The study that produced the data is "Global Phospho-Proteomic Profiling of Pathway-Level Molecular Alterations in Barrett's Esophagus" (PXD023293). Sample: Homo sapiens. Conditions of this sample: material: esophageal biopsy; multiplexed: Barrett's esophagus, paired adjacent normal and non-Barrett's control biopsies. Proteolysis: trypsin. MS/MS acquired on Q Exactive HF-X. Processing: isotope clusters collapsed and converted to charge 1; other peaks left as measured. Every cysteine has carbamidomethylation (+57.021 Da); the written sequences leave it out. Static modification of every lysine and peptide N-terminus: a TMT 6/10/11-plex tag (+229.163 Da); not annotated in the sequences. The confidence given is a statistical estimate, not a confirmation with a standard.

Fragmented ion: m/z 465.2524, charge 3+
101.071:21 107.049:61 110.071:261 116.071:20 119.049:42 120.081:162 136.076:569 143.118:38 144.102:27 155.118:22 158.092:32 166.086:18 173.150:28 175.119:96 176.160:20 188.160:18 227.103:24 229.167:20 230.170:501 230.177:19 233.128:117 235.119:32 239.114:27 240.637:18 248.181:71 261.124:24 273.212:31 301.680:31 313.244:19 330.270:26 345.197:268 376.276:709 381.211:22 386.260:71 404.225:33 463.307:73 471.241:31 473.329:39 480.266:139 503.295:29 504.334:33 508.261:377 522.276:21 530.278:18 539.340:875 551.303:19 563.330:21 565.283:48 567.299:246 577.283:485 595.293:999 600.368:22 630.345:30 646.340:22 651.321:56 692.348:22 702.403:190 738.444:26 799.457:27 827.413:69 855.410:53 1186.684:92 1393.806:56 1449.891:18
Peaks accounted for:
- y1, 376.276
- y2, 539.340
- y3, 702.403
- y4, 799.457
- b1, 345.197
- b2, 508.261
- b3, 595.293
- b4, 692.348
- b5, 855.410
- b3-18, 577.283
- a2, 480.266
- a3, 567.299
- a5, 827.413
- int. PY-28, 233.128
- int. PY, 261.124
- imm Y, 136.076
- whole tag, 230.170
Potential peptides: {"DYSPYYK": 0.99}
Elemental formula: C61[13C]8H98N10[15N]2O18
Theoretical neutral mass: 1392.7331 Da
Share of listed intensity explained: 74%
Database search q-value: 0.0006
Organism: Homo sapiens